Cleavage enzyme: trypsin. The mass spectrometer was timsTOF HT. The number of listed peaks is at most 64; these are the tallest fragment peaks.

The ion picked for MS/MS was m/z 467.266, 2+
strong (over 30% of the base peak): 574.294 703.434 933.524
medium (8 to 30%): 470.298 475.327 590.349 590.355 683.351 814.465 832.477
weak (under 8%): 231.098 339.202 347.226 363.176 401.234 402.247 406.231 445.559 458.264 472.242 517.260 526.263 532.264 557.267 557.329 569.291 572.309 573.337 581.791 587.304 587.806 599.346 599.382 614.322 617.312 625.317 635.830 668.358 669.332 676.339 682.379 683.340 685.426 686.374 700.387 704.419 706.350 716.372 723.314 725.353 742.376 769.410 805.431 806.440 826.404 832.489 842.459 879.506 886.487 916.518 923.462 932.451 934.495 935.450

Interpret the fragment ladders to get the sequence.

Since the precursor at m/z 467.266 has charge 2+, its neutral mass is 932.517 Da.

y series read C-terminus first; origin at water plus a proton (19.018):
y? 347.226: +328.208 = residues left unassigned
y? 475.327: +128.101 = K
y? 590.349: +115.022 = D
y? 703.434: +113.085 = L/I
y? 832.477: +129.043 = E
MH+ exceeds the last y ion by 101.05, corresponding to T

Here is the b series, read from the N-terminus and starting from a proton (1.007):
b2 231.098: +230.091 = a gap (could be E + T, or M + V, in either order)
b? 587.304: +356.206 = residues left unassigned
b? 700.387: +113.083 = L/I
End of the b ladder to MH+ - H2O: 215.13 = a gap (could be K + S, in either order)

Result: TELDKL(215.13 Da), incomplete where a mass is shown. L stands for leucine or isoleucine, which have the same mass.

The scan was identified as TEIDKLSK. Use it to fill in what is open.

- SK: calculated 215.127, observed 215.13
Peptide mass: 932.518 Da (calculated).

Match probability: 99%
Assignments: 703.43 is y6, 933.52 is p, 590.35 is y5, 832.48 is y7, 470.30 is IDKL internal, 814.47 is y7-H2O, 475.33 is y4, 685.43 is y6-H2O, 682.38 is b6-H2O, 458.26 is p-H2O++, 231.10 is b2, 347.23 is y3, 700.39 is b6, 769.41 is b7-H2O, 587.30 is b5, 569.29 is b5-H2O